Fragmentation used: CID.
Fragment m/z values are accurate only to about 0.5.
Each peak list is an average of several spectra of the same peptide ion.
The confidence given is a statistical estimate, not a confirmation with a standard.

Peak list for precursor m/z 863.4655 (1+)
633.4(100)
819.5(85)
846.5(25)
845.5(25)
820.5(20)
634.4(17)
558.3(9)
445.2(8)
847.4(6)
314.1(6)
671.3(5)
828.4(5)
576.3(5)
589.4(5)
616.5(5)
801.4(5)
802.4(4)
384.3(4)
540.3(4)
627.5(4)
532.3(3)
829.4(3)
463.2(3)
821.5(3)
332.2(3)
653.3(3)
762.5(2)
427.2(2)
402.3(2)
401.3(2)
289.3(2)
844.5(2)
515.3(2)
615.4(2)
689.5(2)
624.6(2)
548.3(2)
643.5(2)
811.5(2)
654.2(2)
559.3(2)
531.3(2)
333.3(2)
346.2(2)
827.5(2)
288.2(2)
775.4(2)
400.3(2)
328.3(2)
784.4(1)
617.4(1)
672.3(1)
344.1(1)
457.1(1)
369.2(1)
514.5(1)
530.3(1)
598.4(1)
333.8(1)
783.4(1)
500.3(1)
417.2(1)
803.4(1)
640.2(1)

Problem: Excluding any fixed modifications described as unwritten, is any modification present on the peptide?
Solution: No modification to report.

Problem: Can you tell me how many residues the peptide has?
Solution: It has 7 residues.

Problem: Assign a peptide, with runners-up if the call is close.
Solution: TETMILR
Confidence in the match: 99%

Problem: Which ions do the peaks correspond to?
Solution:
445.2: b4-H2O
558.3: b5-H2O
559.3: b5-H2O isotope
633.4: y5
634.4: y5 isotope
845.5: p-H2O
846.5: p-NH3